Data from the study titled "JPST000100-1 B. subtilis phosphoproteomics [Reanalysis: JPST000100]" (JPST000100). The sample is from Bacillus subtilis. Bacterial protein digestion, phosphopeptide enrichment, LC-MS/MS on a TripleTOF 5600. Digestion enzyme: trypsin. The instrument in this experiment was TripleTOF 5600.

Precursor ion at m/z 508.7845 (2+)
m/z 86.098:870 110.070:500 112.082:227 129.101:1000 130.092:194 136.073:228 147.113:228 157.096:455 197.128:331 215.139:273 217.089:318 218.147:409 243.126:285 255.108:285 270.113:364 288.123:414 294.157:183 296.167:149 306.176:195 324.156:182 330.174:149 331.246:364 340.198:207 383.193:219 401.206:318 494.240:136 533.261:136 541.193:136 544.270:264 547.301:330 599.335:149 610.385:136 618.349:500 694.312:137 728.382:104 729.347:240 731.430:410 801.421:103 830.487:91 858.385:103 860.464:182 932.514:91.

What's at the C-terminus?
Lysine (K).

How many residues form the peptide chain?
Residues: 10.

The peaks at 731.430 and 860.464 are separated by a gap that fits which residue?
Gap: 129.034 | Match: glutamate (E) | Residue mass: 129.043

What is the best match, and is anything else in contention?
GVELASELAK
Est. probability: 0.99

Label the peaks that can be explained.
y1 +K = 147.113 | y2 +A = 218.147 | y5 +SEL = 547.301 | y6 +A = 618.349 | y7 +L = 731.430 | y8 +E = 860.464 | b2 +GV = 157.096 | a2 = 129.101 | imm L/I = 86.098

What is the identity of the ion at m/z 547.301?
Ion: y5. m/z: 547.301. Corresponds to the last 5 residues (SELAK), charge 1+.

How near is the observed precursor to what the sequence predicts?
The m/z should be 508.7848 in theory, so the error is -0.5 ppm.